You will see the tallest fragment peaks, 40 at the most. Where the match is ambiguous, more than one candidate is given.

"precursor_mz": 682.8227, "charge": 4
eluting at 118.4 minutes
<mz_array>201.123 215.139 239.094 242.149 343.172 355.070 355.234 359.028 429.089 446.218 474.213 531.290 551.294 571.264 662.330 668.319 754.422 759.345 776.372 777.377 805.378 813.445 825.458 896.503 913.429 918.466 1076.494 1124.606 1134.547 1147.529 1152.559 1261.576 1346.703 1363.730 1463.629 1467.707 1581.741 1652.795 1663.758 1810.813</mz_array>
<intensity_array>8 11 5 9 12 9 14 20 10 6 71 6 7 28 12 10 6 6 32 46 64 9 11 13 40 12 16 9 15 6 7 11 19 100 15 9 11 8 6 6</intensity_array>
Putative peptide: RGEMPPHIFSISDNAYHNMLQDR
ID confidence: 99%
Molecular formula: C117H178N36O36S2; Backbone bonds with an ion: 16 of 22
Fragment annotation:
531.29 → y4
662.33 → y5 +M
776.37 → y6 +N
913.43 → y7 +H
1076.49 → y8 +Y
1147.53 → y9 +A
1261.58 → y10 +N
1463.63 → y12 +SD
1663.76 → y14 +SI
1810.81 → y15 +F
343.17 → b3 +RGE
474.21 → b4 +M
571.26 → b5 +P
668.32 → b6 +P
805.38 → b7 +H
918.47 → b8 +I
1152.56 → b10 +FS
1467.71 → b13 +ISD
1581.74 → b14 +N
1652.80 → b15 +A
759.35 → y6-17
1134.55 → b10-18
446.22 → a4
777.38 → a7
201.12 → internal SI
242.15 → internal LQ

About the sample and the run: Material from Schistosoma mansoni was analysed. Adult worms perfused from mice at 45 days, fixed in RNAlater, microdissected; sonicated, RapiGest denaturation, reduction/alkylation, trypsin digestion; nano-LC-MS/MS DDA on Q Exactive HF, Orbitrap Fusion (CID/HCD) or Q Exactive (geLC). Conditions of this sample: material: male posterior third (back end); time: adult, 45 days after mouse infection; sex: male. The sample was digested using trypsin.